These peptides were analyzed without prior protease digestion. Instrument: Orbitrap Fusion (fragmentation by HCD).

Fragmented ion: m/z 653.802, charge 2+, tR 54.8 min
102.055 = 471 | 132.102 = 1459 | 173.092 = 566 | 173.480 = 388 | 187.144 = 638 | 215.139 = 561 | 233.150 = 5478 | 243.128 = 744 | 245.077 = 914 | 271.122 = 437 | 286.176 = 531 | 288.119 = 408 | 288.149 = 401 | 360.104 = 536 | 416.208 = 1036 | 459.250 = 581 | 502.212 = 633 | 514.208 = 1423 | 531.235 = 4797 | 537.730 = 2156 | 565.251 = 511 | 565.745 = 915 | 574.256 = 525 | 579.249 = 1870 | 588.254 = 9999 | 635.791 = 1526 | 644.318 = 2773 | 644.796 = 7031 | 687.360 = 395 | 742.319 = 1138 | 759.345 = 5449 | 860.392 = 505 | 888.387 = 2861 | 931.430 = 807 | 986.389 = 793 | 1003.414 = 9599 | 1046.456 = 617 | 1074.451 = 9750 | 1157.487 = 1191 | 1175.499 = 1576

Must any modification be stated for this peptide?
No reportable modification.

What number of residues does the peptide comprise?
11 residues in total.

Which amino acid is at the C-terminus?
Leucine or isoleucine (L/I)

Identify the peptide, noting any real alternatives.
RMQDLDEDATL
P(correct): 99%

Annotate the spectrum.
102.06: imm. E | 132.10: y1 | 173.09: AT internal | 215.14: y2-18 | 233.15: y2 | 245.08: DE internal | 271.12: b2-17 | 286.18: y3-18 | 288.12: DAT internal | 288.15: b2 | 360.10: DED internal | 416.21: b3 | 502.21: b8(2+) | 514.21: b4-17 | 531.24: b4 | 537.73: b9(2+) | 579.25: b10-18(2+) | 588.25: b10(2+) | 644.32: b5 | 644.80: p-18(2+) | 742.32: b6-17 | 759.35: b6 | 860.39: a7 | 888.39: b7 | 986.39: b8-17 | 1003.41: b8 | 1046.46: a9 | 1074.45: b9 | 1157.49: b10-18 | 1175.50: b10